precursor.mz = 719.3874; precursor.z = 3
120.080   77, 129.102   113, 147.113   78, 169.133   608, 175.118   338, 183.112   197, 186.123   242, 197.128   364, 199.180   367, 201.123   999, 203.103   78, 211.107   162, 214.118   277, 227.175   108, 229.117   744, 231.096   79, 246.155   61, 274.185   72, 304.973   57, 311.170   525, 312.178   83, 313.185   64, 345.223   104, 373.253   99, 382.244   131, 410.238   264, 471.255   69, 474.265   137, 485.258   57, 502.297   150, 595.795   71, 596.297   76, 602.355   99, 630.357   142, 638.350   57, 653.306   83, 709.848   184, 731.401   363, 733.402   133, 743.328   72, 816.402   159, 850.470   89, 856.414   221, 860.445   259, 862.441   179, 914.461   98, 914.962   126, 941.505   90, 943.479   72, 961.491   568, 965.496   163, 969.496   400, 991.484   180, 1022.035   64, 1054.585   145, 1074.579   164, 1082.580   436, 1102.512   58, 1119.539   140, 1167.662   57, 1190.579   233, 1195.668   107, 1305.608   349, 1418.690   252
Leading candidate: LLDDNRELLITETQEVVR, 99%
Precursor mass error: -3.7 ppm
Matched intensity: 36%
Cleavages seen: 14 of 17
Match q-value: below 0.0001
Source protein: Midasin (Mdn1, A2ANY6)
Marked peaks:
175.118	y1
274.185	y2
373.253	y3
502.297	y4
630.357	y5
731.401	y6
860.445	y7
961.491	y8
1074.579	y9
850.470	y14^2
965.496	y16^2
1022.035	y17^2
227.175	b2
856.414	b7
969.496	b8
485.258	b8^2
1082.580	b9
1195.668	b10
943.479	y8-18
199.180	a2
941.505	a8
1054.585	a9
Probable second peptide in the scan: EVVPVNVLDAQEEMKEVAR, charge 3, m/z 719.04; its peaks: b2 229.117, y2 246.155, y3 345.223, y4 474.265, b6 638.350, y6 733.402, y7 862.441, y8 991.484, y9 1119.539, y10 1190.579, y11 1305.608, y12 1418.690

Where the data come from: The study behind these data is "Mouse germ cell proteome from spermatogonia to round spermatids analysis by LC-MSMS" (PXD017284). Taxonomy: Mus musculus. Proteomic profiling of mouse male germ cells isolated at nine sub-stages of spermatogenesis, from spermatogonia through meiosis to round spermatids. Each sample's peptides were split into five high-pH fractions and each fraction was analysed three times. The proteins had been digested by trypsin. Fragment spectra were generated by HCD and measured on Q Exactive HF.